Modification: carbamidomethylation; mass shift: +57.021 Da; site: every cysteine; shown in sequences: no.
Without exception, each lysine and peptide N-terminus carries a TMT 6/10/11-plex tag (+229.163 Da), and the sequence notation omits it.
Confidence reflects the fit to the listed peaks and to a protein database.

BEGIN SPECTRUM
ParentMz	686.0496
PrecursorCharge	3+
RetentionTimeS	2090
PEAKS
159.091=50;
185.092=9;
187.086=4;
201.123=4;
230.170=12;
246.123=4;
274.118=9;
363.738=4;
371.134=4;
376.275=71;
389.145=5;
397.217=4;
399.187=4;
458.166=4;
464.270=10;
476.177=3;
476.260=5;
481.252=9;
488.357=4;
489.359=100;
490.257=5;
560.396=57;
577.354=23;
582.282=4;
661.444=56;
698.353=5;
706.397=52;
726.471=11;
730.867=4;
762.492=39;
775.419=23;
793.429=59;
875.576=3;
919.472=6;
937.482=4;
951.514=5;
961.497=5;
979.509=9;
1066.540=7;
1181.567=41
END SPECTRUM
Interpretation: SFIESWSDLTTALK (confidence 99%)
Mods: only the fixed ones; Formula: C89[13C]8H152N18[15N]2O28; Calculated mass: 2055.1294 Da; Explained intensity: 88%; Cleavages seen: 12 of 13; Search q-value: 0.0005; Taxon: Chaetomium thermophilum; Precursor neutral mass: 2055.127 Da; Residues the ladder does not order: S1-F2
Annotation:
immonium W: 159.091
tag ion: 230.170
internal SW-CO: 246.123
internal SW: 274.118
internal WSD-H2O: 371.134
y1: 376.275
internal WSD: 389.145
b2: 464.270
internal SWSD: 476.177
y2: 489.359
y3: 560.396
b3: 577.354
y4: 661.444
b4: 706.397
y5: 762.492
b5-H2O: 775.419
b5: 793.429
y6: 875.576
a6: 951.514
b6-H2O: 961.497
b6: 979.509
b7: 1066.540
b8: 1181.567

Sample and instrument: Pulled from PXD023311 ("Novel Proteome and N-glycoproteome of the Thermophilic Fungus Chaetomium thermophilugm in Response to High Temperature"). Source organism: Thermochaetoides thermophila. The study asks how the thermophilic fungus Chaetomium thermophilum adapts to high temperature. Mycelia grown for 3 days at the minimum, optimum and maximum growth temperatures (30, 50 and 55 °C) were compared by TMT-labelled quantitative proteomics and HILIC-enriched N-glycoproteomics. Sample conditions: strain: CGMCC 3.17990; material: mycelium; medium: CCM medium; time: 3 days growth; temperature: 30, 50 and 55 °C mixed in one TMT set; fraction: 16. enzyme=trypsin. Which instrument and fragmentation? Q Exactive Plus and HCD.